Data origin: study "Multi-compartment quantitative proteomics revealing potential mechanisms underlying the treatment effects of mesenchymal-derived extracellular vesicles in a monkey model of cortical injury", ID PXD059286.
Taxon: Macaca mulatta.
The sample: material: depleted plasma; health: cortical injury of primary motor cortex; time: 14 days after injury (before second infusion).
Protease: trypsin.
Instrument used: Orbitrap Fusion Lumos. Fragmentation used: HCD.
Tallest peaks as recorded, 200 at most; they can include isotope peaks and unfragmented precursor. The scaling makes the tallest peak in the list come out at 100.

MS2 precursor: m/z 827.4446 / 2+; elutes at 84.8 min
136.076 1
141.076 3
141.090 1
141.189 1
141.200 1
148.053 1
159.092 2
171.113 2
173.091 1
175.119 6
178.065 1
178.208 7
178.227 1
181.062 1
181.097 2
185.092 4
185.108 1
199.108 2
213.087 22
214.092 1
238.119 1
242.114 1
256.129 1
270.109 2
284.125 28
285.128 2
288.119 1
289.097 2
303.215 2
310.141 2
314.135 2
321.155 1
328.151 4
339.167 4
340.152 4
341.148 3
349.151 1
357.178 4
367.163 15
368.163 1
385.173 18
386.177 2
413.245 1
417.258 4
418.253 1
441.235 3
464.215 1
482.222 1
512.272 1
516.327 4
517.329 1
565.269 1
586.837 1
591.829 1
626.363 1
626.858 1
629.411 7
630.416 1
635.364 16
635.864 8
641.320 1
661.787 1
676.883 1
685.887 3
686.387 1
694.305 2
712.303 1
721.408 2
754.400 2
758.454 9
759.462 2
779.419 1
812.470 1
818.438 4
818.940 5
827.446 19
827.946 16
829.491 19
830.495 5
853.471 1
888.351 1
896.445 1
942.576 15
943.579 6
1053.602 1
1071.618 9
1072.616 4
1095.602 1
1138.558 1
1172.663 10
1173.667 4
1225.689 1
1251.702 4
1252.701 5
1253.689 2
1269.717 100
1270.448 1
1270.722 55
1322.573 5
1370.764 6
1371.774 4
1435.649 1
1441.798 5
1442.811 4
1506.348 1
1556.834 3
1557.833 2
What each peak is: 171.113: int TP-CO, 173.091: int AT, 175.119: y1+, 181.097: int TP-H2O, 185.092: a2+, 199.108: int TP, 213.087: b2+, 214.092: b2+ isotope, 256.129: a3+, 270.109: int DAT-H2O, 284.125: b3+, 285.128: b3+ isotope, 288.119: int DAT, 303.215: y2+, 310.141: int PTE-H2O, 328.151: int PTE, 357.178: a4+, 367.163: b4-H2O+, 368.163: b4-H2O+ isotope, 385.173: b4+, 386.177: b4+ isotope, 417.258: y3+, 441.235: int PTEL, 464.215: b5-H2O+, 482.222: b5+, 512.272: int PTELA, 516.327: y4+, 517.329: y4+ isotope, 586.837: y10++, 626.363: y11-H2O++, 629.411: y5+, 630.416: y5+ isotope, 635.364: y11++, 635.864: y11++ isotope, 641.320: int PTELAE, 676.883: y12-H2O++, 685.887: y12++, 686.387: y12++ isotope, 694.305: b7-H2O+, 721.408: y13++, 758.454: y6+, 759.462: y6+ isotope, 812.470: y7-NH3+, 818.438: precursor-H2O++, 818.940: precursor-NH3++, 827.446: precursor++, 827.946: precursor++ isotope, 829.491: y7+, 830.495: y7+ isotope, 896.445: b9+, 942.576: y8+, 943.579: y8+ isotope, 1053.602: y9-H2O+, 1071.618: y9+, 1072.616: y9+ isotope, 1138.558: b11+, 1172.663: y10+, 1173.667: y10+ isotope, 1251.702: y11-H2O+, 1252.701: y11-NH3+, 1269.717: y11+, 1270.722: y11+ isotope, 1370.764: y12+, 1371.774: y12+ isotope, 1441.798: y13+, 1442.811: y13+ isotope, 1556.834: y14+, 1557.833: y14+ isotope
Rank 1: PDATPTELAELVNKR
ID confidence: confident
Could also be: n/a
Modifications: none | Share of listed intensity explained: 89% | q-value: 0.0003 | Protein match: Vitamin D-binding protein (GC, F6WR51) | Location: 447-461 | Protein's organism: Macaca mulatta | Neutral mass: 1652.875 Da | Order not fixed by the main ion series: none